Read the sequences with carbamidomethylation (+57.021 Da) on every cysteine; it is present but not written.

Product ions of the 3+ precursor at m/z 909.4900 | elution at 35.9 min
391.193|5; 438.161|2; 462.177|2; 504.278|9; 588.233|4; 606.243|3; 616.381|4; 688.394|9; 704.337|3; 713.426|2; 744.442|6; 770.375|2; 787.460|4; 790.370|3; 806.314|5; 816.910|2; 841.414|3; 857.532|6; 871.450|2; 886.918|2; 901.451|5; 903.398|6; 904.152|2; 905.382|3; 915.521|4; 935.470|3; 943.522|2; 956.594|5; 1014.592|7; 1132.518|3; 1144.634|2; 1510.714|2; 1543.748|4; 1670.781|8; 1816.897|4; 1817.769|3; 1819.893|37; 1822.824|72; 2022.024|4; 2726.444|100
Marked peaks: 616.381 -> y5, 744.442 -> y7, 770.375 -> b8, 841.414 -> b9, 857.532 -> y8, 935.470 -> b19++, 943.522 -> y18++, 956.594 -> y9, 1543.748 -> b16, 2022.024 -> b21-H2O, 2726.444 -> precursor
Sequence: ARAEAEAAAGITDTTNQVVIGAPFKPK
Estimated probability: 90%
Modified residues: none
Chemical formula: C119H196N34O39
Precursor mass error: +3.0 ppm
Share of listed intensity explained: 39%
Backbone bonds with an ion: 7 of 26
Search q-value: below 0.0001
From protein: Helix-turn-helix DNA-binding protein RodZ (rodZ, A0A0H3C4V7)
Protein positions: 226-252
Protein's organism: Caulobacter vibrioides
Stretches of unproven order: A1-A8, G10-N16, Q17-V18, G21-A22, P23-K27
Likely also present: STGDTGSAEVQVAILSER [z=2] - 391.193 -> y3, 504.278 -> y4, 806.314 -> b9, 905.382 -> b10, 915.521 -> y8, 1014.592 -> y9, 1132.518 -> b12

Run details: Sample origin: Caulobacter vibrioides NA1000. Protein digestion was performed with trypsin. Measured on timsTOF Pro.